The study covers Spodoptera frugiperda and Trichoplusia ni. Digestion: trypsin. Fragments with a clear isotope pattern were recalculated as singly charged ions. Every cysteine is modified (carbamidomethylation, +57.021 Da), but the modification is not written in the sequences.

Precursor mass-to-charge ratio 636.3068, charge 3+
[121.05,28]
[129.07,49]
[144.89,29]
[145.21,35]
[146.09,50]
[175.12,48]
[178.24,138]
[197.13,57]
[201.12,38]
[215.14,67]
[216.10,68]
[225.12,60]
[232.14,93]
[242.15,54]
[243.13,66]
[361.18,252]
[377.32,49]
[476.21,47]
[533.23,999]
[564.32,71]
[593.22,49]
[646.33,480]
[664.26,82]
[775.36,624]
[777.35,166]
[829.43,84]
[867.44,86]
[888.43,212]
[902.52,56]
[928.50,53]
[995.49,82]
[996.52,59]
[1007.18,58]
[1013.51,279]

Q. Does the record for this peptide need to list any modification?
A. Yes, this peptide carries acetylation on the N-terminus and oxidation on M4.

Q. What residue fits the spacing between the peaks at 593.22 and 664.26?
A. The observed gap, 71.04, agrees with the residue mass of alanine (A), 71.04.

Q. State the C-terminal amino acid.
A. R = arginine.

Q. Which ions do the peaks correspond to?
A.
  175.12 y1
  232.14 y2
  361.18 y3
  476.21 y4
  533.23 y5
  775.36 y7
  888.43 y8
  593.22 b5
  664.26 b6
  777.35 b7
  215.14 internal-IE-28
  216.10 internal-SQ
  225.12 internal-IE-18
  243.13 internal-IE

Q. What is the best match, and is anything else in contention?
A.
1. [Acetyl]-SSQM[Oxidation]TAIELLELGDEGR - 99%

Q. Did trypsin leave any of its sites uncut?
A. No.

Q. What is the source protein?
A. NADH dehydrogenase [ubiquinone] 1 subunit C2 (LOC113497614, A0A7E5VXK5, Trichoplusia ni), residues 2 to 18.

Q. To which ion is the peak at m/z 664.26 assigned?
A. The peak at m/z 664.26 is b6: the first 6 residues (SSQMTA), charge 1+.